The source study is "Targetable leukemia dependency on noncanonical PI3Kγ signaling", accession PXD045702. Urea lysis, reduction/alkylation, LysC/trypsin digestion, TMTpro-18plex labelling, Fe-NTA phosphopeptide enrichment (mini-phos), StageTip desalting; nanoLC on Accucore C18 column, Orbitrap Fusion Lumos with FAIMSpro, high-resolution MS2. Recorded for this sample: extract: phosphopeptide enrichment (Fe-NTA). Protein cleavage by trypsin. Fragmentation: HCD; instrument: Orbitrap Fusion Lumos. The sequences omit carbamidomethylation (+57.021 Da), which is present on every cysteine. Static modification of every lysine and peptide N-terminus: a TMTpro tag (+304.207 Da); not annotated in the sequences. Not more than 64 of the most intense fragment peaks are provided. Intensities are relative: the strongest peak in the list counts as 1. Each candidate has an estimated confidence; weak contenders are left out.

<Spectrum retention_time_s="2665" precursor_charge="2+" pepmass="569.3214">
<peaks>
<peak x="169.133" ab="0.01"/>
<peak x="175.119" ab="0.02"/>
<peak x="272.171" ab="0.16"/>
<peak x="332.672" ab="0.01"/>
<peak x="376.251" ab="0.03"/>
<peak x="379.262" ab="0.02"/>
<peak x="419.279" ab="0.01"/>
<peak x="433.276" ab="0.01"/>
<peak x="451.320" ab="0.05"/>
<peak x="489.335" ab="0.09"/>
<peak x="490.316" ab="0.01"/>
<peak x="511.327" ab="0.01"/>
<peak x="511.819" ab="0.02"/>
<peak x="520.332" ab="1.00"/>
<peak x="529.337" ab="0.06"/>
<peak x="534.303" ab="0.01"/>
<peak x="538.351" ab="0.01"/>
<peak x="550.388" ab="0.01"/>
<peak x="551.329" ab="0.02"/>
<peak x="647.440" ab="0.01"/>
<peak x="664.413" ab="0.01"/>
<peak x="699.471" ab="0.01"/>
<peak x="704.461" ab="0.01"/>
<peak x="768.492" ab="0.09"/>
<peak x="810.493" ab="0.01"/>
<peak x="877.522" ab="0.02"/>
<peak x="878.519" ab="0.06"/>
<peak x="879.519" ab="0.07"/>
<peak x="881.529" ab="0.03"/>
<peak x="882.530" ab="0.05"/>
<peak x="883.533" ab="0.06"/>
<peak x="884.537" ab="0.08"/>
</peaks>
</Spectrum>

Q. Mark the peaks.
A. 175.119 y1 +R; 272.171 y2 +P; 376.251 b1 +A; 489.335 b2 +L; 699.471 b4 +PL; 551.329 y5-H3PO4; 664.413 y6-H3PO4; 768.492 b5-H3PO4; 520.332 parent-H3PO4²⁺

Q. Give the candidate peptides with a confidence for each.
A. ALPLS(ph)PR
Assignment confidence: near certain, 99%

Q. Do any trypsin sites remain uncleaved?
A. None were missed.